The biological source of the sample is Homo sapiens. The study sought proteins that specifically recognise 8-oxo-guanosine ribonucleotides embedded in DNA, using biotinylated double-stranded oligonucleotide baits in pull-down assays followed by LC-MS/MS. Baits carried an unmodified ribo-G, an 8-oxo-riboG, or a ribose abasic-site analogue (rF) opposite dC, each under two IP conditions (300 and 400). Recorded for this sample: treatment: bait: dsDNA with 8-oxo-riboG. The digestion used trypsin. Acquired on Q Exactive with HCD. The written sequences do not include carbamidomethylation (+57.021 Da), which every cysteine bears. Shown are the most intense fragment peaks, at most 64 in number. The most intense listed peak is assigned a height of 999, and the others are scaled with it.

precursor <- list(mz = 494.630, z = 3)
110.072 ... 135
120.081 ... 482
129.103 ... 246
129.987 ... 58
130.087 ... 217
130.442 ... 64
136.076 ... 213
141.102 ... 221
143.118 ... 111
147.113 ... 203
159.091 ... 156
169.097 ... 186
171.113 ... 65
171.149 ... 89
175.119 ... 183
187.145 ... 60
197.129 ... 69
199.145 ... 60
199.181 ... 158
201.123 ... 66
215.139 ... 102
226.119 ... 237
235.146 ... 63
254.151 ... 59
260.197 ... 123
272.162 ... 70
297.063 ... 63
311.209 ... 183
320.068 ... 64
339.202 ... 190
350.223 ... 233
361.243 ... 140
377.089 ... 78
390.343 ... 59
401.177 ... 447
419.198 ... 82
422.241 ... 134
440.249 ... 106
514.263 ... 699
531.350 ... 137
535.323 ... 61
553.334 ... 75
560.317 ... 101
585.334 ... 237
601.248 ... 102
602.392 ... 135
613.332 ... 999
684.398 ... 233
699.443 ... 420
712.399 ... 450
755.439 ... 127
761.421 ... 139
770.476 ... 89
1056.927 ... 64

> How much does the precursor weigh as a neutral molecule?
Evaluating 3 × (m/z − 1.00728) gives 1480.868 Da.

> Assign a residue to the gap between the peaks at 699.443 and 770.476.
Between the peaks lies a gap of 71.033, matching alanine (A), for which the residue mass is 71.037.

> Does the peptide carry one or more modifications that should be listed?
No, there is none to report.

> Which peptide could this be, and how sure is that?
1. REDLVVAPAGITLK | 99%

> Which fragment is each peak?
129.103	y1-18
130.087	y1-17
141.102	AP-28 internal
143.118	VA-28 internal
147.113	y1
169.097	AP internal
171.113	VA internal
171.149	VV-28 internal
187.145	IT-28 internal
197.129	IT-18 internal
199.145	VV internal
215.139	IT internal
226.119	PAG internal
254.151	GIT-18 internal
260.197	y2
272.162	GIT internal
339.202	VAPA internal
350.223	y7^2+
361.243	y3
401.177	b3
440.249	PAGIT internal
514.263	b4
531.350	y5
553.334	PAGITL internal
585.334	a5
602.392	y6
613.332	b5
699.443	y7
712.399	b6
770.476	y8